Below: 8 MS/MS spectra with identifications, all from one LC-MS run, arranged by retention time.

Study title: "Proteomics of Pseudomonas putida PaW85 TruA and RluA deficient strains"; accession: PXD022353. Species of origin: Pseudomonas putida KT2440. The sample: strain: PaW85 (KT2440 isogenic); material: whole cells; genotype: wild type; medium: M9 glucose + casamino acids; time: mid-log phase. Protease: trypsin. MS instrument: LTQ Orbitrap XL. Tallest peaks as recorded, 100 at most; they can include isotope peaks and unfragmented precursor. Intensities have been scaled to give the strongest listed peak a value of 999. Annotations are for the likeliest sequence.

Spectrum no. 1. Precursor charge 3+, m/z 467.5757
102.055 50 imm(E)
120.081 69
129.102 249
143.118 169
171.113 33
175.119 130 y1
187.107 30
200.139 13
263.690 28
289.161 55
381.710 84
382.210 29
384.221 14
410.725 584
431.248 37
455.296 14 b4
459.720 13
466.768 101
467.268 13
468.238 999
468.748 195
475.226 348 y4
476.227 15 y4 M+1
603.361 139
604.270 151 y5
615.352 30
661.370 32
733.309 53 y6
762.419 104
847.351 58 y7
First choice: VKNLVNEEGNER [0.99]
Elemental formula: C57H97N19O22 | Calculated mass: 1399.7056 Da | Intensity explained: 21% | Bond coverage: 6 of 11

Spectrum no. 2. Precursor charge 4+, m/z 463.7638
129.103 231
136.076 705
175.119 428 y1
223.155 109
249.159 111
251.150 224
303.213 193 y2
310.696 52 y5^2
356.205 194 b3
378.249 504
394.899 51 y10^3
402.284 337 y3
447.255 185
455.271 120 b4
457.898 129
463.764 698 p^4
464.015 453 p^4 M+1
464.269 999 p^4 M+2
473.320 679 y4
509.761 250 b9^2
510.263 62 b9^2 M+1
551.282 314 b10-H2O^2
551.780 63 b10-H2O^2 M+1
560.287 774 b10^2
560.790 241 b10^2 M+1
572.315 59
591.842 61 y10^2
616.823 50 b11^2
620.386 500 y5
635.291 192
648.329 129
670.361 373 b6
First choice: RQAVTNPHNTLFAVKR [0.99]
Elemental formula: C81H134N28O22 | Calculated mass: 1851.0227 Da | Intensity explained: 73% | Bond coverage: 10 of 15

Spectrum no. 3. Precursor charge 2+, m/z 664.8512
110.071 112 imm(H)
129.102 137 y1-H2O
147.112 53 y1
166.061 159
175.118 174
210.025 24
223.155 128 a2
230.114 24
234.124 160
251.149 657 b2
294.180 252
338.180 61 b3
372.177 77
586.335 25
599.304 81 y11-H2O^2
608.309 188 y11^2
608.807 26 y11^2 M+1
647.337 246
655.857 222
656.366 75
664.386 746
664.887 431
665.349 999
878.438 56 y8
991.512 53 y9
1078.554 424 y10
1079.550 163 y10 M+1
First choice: LHSLTLC[Carbamidomethyl]NTAAK [0.90]
Elemental formula: C56H97N17O18S | Calculated mass: 1327.6918 Da | Intensity explained: 37% | Bond coverage: 5 of 11

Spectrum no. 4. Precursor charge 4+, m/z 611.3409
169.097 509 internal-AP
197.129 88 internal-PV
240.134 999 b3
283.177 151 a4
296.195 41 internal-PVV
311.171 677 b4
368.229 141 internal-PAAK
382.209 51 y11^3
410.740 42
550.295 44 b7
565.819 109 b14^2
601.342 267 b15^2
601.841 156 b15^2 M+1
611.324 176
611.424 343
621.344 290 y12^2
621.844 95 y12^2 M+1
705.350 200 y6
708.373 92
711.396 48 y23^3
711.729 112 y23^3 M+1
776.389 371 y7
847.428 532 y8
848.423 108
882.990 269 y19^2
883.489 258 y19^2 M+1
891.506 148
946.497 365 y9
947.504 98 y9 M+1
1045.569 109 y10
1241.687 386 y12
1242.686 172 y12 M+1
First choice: AAPAPAAKPAAAAAAPVVVAAGDRTEK [0.90]
Elemental formula: C107H180N32O33 | Calculated mass: 2441.3391 Da | Intensity explained: 88% | Bond coverage: 12 of 26

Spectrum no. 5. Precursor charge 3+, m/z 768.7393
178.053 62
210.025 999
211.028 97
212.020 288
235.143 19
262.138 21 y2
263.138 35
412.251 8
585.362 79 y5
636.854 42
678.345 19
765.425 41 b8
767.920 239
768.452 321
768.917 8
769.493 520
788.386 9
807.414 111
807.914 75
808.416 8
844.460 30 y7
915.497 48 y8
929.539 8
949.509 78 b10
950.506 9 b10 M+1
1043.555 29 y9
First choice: KPAPAAQTPSPSQQAMQPLIDK [0.90]
Elemental formula: C100H166N28O32S | Calculated mass: 2303.1944 Da | Intensity explained: 10% | Bond coverage: 7 of 21

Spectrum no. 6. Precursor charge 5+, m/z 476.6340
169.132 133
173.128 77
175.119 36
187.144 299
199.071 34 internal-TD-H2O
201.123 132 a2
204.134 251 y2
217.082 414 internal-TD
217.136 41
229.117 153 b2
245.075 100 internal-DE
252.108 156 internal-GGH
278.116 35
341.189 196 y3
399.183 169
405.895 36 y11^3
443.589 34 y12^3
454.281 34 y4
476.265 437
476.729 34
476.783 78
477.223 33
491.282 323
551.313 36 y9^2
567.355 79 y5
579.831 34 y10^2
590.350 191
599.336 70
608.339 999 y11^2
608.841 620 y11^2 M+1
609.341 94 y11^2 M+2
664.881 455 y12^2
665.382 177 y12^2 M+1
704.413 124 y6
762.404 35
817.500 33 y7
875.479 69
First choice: IDC[Carbamidomethyl]TTDEDTLGGHFLHLLHGK [0.99]
Elemental formula: C103H159N29O34S | Calculated mass: 2378.1325 Da | Intensity explained: 67% | Bond coverage: 11 of 20

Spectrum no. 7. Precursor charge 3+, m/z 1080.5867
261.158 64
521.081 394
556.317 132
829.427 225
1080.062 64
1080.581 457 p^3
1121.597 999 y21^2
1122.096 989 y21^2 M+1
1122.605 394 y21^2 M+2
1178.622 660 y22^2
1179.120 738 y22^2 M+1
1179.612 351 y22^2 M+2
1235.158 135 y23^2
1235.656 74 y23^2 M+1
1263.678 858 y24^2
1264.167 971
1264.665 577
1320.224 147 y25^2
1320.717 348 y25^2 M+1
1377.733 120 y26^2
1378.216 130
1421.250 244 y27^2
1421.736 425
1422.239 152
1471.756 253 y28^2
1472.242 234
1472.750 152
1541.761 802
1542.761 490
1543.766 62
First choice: AILTSDLGLNPSSAGTTIRVPMPALTEETRK [0.90]
Elemental formula: C139H239N39O47S | Calculated mass: 3238.7231 Da | Intensity explained: 58% | Bond coverage: 8 of 30

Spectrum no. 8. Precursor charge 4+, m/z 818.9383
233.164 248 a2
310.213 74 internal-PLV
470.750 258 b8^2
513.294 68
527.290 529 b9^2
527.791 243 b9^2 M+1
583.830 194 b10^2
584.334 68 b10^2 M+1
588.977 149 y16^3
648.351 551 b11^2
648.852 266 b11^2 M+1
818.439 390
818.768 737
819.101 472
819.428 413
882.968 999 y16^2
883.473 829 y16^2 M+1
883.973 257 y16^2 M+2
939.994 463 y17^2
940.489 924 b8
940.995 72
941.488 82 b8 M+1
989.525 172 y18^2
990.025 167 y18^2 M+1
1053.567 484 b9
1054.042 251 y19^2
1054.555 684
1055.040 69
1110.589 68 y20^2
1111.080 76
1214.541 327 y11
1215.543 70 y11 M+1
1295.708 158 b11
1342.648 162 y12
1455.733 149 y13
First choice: LFKDHDLALLEVNPLVIKADGDLHC[Carbamidomethyl]LDAK [0.90]
Elemental formula: C147H238N38O44S | Calculated mass: 3271.7275 Da | Intensity explained: 73% | Bond coverage: 9 of 28